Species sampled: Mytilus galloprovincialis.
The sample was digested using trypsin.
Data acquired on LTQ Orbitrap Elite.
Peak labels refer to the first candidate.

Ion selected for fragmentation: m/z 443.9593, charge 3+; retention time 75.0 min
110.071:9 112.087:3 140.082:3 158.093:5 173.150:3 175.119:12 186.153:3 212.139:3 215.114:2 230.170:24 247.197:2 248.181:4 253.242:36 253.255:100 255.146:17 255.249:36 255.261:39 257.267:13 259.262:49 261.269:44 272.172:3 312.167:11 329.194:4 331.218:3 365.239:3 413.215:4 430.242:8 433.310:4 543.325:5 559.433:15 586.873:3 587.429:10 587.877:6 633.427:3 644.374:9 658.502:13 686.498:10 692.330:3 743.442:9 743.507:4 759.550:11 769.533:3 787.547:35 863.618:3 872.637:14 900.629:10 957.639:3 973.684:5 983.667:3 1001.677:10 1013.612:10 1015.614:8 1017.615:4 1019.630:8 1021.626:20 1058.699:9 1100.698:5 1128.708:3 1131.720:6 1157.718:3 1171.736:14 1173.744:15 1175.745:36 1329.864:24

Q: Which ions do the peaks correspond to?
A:
m/z 175.119: y1
m/z 272.172: y2
m/z 329.194: y3
m/z 430.242: y4
m/z 543.325: y5
m/z 644.374: y6
m/z 743.442: y7
m/z 587.429: b1
m/z 686.498: b2
m/z 787.547: b3
m/z 900.629: b4
m/z 1001.677: b5
m/z 1058.699: b6
m/z 158.093: y1-NH3
m/z 255.146: y2-NH3
m/z 312.167: y3-NH3
m/z 413.215: y4-NH3
m/z 769.533: b3-H2O
m/z 983.667: b5-H2O
m/z 559.433: a1
m/z 658.502: a2
m/z 759.550: a3
m/z 872.637: a4
m/z 973.684: a5
m/z 1329.864: parent
m/z 112.087: imm R-NH3
m/z 230.170: cleaved tag

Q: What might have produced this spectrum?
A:
1. (+229.16)-K(+229.16)VTITGPR - 90%